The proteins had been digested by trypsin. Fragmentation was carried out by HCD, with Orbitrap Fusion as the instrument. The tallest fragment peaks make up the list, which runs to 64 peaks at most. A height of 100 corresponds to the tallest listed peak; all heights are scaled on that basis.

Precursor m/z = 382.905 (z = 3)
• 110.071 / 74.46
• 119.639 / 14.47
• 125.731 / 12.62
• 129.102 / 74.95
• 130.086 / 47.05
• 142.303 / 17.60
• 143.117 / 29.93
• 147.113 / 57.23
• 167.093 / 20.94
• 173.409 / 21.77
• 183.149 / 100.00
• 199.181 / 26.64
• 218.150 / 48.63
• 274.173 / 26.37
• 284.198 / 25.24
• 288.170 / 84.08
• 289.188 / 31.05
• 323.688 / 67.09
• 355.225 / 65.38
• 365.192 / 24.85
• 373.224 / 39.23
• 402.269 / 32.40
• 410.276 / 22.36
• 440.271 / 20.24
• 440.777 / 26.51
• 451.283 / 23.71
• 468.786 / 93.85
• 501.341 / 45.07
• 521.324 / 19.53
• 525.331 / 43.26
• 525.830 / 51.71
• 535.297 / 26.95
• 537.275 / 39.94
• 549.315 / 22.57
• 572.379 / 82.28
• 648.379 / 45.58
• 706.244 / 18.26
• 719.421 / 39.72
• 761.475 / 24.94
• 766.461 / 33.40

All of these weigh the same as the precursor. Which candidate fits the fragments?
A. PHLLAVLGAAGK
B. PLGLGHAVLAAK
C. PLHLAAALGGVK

Which one? B, PLGLGHAVLAAK. In terms of matched b and y ions, the counts are 2 for A, 14 for B and 3 for C.

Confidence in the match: 99%
Peak assignments:
imm H 110.071
y1-H2O 129.102
y1-NH3 130.086
y1 147.113
a2 183.149
y2 218.150
LGL internal 284.198
b6^2+ 288.170
y3 289.188
b7^2+ 323.688
y7^2+ 355.225
GLGH internal 365.192
b8^2+ 373.224
y4 402.269
y9^2+ 440.271
y10^2+ 468.786
y5 501.341
y11^2+ 525.331
y11^2+ M+1 525.830
y6 572.379
y8 766.461